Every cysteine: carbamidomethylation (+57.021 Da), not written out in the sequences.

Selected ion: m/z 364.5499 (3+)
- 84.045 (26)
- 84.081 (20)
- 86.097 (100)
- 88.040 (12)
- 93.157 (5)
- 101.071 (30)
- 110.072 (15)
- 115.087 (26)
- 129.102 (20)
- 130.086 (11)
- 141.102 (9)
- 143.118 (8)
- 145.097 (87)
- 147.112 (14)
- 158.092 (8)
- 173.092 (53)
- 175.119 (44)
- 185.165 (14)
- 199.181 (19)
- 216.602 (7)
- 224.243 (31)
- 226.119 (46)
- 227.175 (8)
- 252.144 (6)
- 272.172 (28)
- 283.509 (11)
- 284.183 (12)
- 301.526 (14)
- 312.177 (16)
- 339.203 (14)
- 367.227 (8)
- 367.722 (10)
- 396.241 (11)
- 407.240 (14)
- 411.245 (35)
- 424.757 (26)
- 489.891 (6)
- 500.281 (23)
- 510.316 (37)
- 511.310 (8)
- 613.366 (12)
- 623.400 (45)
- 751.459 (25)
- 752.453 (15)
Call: TAAPQLVVHR
Match confidence: high, 99%
Mods: none
Chemical formula: C48H82N16O13
Matched intensity: 63%
Bonds covered: 8 of 9
Protein match: 6-phosphogluconolactonase (pgl, A0ABY6I3N1)
Residues: 2-11
Residues the ladder does not order: T1-A2
Fragment ions:
175.12 → y1
312.18 → y2
411.25 → y3
510.32 → y4
623.40 → y5
751.46 → y6
424.76 → y7^2+
283.51 → y7^3+
173.09 → b2
158.09 → y1-17
367.72 → y6-17^2+
226.12 → b3-18
145.10 → a2
339.20 → internal-PQL
84.05 → immonium Q-17
86.10 → immonium L/I
101.07 → immonium Q
110.07 → immonium H

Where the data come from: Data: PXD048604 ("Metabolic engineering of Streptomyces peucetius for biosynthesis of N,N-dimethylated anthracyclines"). This one is from Streptomyces peucetius subsp. caesius. Protease used: trypsin. Spectra were acquired by HCD fragmentation; the instrument was Q Exactive HF.